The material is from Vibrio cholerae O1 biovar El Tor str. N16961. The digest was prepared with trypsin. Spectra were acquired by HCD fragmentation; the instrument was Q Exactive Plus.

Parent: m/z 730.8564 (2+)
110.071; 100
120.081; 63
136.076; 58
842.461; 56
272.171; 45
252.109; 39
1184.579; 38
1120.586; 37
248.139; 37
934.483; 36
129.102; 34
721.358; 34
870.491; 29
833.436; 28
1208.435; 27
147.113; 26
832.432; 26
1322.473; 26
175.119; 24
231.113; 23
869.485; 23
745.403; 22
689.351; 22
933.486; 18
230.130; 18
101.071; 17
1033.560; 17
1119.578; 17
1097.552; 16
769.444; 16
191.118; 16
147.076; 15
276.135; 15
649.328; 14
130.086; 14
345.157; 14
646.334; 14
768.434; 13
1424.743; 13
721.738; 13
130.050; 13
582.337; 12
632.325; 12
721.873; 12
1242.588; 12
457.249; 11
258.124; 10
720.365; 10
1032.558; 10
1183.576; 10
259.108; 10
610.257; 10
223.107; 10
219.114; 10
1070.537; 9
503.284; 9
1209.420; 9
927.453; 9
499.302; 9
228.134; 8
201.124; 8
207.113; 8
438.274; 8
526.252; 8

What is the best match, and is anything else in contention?
FAGDNNPLEADAVK
Reliability: high, 99%

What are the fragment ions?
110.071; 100 n/a
120.081; 63 imm(F)
136.076; 58 n/a
842.461; 56 y8
272.171; 45 n/a
252.109; 39 n/a
1184.579; 38 n/a
1120.586; 37 n/a
248.139; 37 a3
934.483; 36 n/a
129.102; 34 y1-H2O
721.358; 34 n/a
870.491; 29 n/a
833.436; 28 n/a
1208.435; 27 n/a
147.113; 26 y1
832.432; 26 n/a
1322.473; 26 n/a
175.119; 24 n/a
231.113; 23 n/a
869.485; 23 n/a
745.403; 22 y7
689.351; 22 n/a
933.486; 18 n/a
230.130; 18 n/a
101.071; 17 n/a
1033.560; 17 n/a
1119.578; 17 n/a
1097.552; 16 n/a
769.444; 16 n/a
191.118; 16 a2
147.076; 15 n/a
276.135; 15 b3
649.328; 14 n/a
130.086; 14 y1-NH3
345.157; 14 n/a
646.334; 14 n/a
768.434; 13 n/a
1424.743; 13 n/a
721.738; 13 n/a
130.050; 13 n/a
582.337; 12 n/a
632.325; 12 y6
721.873; 12 n/a
1242.588; 12 y12
457.249; 11 n/a
258.124; 10 b3-H2O
720.365; 10 n/a
1032.558; 10 n/a
1183.576; 10 n/a
259.108; 10 n/a
610.257; 10 n/a
223.107; 10 n/a
219.114; 10 b2
1070.537; 9 y10
503.284; 9 y5
1209.420; 9 n/a
927.453; 9 n/a
499.302; 9 n/a
228.134; 8 n/a
201.124; 8 n/a
207.113; 8 n/a
438.274; 8 n/a
526.252; 8 int. PLEAD